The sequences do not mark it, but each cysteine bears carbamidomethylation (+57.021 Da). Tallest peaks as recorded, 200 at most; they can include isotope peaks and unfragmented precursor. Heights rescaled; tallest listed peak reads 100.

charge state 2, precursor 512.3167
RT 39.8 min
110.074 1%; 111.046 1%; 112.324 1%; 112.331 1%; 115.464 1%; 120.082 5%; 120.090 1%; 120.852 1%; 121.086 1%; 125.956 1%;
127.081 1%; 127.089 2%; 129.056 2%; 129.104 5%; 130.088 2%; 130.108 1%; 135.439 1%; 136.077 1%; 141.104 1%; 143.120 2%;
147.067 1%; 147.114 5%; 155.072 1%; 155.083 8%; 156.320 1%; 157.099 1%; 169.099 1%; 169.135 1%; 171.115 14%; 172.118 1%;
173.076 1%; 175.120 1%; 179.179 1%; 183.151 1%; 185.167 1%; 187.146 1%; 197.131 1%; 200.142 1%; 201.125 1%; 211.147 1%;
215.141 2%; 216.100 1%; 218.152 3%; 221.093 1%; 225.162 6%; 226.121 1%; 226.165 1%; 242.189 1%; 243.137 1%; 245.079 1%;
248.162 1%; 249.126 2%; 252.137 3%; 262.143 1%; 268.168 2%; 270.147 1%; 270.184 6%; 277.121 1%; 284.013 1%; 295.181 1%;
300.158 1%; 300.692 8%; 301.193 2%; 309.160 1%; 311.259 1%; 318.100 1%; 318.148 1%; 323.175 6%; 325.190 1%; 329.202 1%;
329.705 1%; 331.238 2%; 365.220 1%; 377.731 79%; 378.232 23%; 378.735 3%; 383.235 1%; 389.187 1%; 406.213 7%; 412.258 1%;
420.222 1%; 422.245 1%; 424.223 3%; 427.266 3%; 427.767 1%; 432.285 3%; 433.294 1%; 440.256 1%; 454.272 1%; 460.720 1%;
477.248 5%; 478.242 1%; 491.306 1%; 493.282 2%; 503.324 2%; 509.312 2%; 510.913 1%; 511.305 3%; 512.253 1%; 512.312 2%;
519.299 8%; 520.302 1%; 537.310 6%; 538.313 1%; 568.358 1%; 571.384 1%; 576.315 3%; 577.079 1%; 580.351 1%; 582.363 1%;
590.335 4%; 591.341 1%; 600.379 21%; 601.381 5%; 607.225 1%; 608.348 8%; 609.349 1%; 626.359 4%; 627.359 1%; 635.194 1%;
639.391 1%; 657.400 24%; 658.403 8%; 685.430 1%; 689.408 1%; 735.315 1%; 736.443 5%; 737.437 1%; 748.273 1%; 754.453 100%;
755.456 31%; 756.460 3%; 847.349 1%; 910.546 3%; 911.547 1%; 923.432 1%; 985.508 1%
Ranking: {"LGVPGPATLAK": "very high"}
Chemical formula: C47H82N12O13; Mass error: +6.3 ppm; Matched intensity: 80%; From protein: FLYWCH family member 2 (FLYWCH2, Q96CP2); Position in protein: 68-78; Precursor neutral mass: 1022.619 Da; Order not fixed by the main ion series: none
Peaks accounted for: 754.453 y8, 377.731 y8^2, 755.456 y8+i, 657.400 y7, 378.232 y8^2+i, 600.379 y6, 171.115 b2, 155.083 internal PG, 300.692 y6^2, 658.403 y7+i, 270.184 b3, 537.310 internal PGPATL, 323.175 internal PGPA, 736.443 y8-H2O, 129.104 y1-H2O, 601.381 y6+i, 147.114 y1, 756.460 y8+2i, 424.223 internal PGPAT, 252.137 internal PGP, 432.285 y4, 427.266 y9^2, 218.152 y2, 910.546 y10, 378.735 y8^2+2i, 127.089 internal PG-CO, 503.324 y5, 331.238 y3, 130.088 y1-NH3, 215.141 internal TL, 301.193 y6^2+i, 143.120 a2, 454.272 internal PATLA, 383.235 internal PATL, 911.547 y10+i, 226.121 internal GPA, 242.189 a3, 427.767 y9^2+i, 270.147 internal PAT, 538.313 internal PGPATL+i, 639.391 y7-H2O, 169.099 internal PA, 172.118 b2+i, 329.202 y7^2, 582.363 y6-H2O, 197.131 internal VP, 201.125 y2-NH3, 200.142 y2-H2O, 187.146 internal TL-CO, 157.099 internal GV, 169.135 internal VP-CO, 141.104 internal PA-CO, 130.108 y1-H2O+i

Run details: Taxonomy: Homo sapiens. How were the ions fragmented? By HCD.